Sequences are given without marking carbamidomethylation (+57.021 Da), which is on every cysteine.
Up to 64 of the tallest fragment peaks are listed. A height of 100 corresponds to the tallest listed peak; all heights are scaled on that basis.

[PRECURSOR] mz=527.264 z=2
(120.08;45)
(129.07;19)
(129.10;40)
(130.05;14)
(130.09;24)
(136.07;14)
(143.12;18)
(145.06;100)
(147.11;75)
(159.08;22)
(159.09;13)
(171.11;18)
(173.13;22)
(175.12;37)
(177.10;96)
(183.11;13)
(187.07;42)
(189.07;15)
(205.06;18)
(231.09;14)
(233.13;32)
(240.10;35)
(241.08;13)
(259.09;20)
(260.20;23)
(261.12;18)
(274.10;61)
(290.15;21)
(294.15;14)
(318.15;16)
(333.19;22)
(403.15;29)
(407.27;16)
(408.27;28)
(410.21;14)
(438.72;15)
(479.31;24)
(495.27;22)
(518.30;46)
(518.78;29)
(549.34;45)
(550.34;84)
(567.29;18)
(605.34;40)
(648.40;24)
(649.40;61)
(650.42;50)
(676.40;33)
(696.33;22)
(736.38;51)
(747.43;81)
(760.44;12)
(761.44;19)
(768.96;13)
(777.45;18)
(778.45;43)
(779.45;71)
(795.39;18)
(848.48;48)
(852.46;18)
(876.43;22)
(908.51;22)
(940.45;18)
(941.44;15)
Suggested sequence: LGM[Oxidation]MSPFVR [secure]
Calculated monoisotopic mass: 1052.5147 Da
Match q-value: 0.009
Taxon: Caenorhabditis elegans
Peak identities:
imm. F 120.08
a2 143.12
b2 171.11
y1 175.12
a3 290.15
b3 318.15
p-CH4SO^2 495.27
y4 518.30
y5 605.34
y6 736.38
y8 940.45

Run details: Sampled organism(s): Caenorhabditis elegans. The protease used was trypsin. Setup: Orbitrap Exploris 480, HCD.